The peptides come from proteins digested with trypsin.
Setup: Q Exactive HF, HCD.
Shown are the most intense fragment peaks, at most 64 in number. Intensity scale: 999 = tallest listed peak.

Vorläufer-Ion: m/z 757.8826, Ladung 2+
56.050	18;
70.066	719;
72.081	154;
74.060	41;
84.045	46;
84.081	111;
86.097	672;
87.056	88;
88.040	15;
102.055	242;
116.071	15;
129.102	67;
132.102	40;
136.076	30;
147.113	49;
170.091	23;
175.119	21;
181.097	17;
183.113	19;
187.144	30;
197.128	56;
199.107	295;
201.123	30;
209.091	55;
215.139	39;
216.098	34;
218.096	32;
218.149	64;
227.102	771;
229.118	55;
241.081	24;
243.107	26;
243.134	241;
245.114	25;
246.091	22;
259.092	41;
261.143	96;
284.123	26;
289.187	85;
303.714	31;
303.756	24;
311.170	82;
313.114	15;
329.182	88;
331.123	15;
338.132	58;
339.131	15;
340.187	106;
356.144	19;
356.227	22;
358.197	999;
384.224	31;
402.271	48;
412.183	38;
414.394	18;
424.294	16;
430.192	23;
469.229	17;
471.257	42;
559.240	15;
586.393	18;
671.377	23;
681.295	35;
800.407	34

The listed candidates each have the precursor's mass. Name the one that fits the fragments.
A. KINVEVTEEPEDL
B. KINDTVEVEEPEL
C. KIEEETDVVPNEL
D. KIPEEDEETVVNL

KINDTVEVEEPEL, candidate B. Ion types: b and y; matched: 2 for A, 7 for B, 2 for C and 1 for D.

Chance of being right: 99%
Peak assignments: y3 at 358.197, int(EP) at 227.102, P immonium at 70.066, L/I immonium at 86.097, int(EP-CO) at 199.107, E immonium at 102.055, y2-H2O at 243.134, V immonium at 72.081, K-NH3 immonium at 84.081, y3-H2O at 340.187, y2 at 261.143, N immonium at 87.056, int(EEP-H2O) at 338.132, int(VE) at 229.118, int(EP-H2O) at 209.091, E-H2O immonium at 84.045, b4 at 471.257, int(EE) at 259.092, T immonium at 74.060, y1 at 132.102, b7 at 800.407, int(TV) at 201.123, int(EE-H2O) at 241.081, b6 at 671.377, int(NDTV) at 430.192, b3 at 356.227, int(TV-H2O) at 183.113, int(EEP) at 356.144, y4-H2O at 469.229, int(NDT) at 331.123, int(NDT-H2O) at 313.114, D immonium at 88.040